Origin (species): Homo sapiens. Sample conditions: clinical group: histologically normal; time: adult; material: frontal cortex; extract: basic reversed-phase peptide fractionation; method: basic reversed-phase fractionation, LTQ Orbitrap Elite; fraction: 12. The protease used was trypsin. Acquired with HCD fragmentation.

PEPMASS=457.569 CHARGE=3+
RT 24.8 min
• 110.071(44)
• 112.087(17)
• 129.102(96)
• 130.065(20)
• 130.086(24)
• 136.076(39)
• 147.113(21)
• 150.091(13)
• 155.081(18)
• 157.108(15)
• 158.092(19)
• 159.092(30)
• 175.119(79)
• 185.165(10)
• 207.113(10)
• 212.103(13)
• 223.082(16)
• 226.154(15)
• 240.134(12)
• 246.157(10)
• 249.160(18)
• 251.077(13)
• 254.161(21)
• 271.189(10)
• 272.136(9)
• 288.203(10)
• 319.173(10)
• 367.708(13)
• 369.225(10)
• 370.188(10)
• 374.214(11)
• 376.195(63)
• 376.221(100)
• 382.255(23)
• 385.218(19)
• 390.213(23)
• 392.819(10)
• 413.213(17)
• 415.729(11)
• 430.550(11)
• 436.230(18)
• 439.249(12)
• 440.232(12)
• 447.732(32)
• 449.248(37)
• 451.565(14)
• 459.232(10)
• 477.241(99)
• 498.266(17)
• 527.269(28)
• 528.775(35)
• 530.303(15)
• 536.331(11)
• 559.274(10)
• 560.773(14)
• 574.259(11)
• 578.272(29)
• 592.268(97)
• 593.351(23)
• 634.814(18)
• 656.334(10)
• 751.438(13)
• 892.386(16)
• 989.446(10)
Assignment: RPKPGGWN[Deamidated]TGGSR
Certainty: 99%
Mods: deamidation on N8
Elemental formula: C58H91N21O18
Matched intensity: 43%
From protein: Major prion protein (PRNP, P04156)
Protein positions: 25-37
Matched peaks: 112.087 imm. R-NH3 | 155.081 int PG | 157.108 y1-H2O | 158.092 y1-NH3 | 159.092 imm. W | 175.119 y1 | 212.103 int PGG | 226.154 int PK | 254.161 b2 | 319.173 y3 | 376.195 y4 | 382.255 b3 | 447.732 b8^2+ | 451.565 p-H2O^3+ | 459.232 y5-H2O | 477.241 y5 | 536.331 b5 | 559.274 y11^2+ | 574.259 y6-H2O | 592.268 y6 | 593.351 b6 | 892.386 y9 | 989.446 y10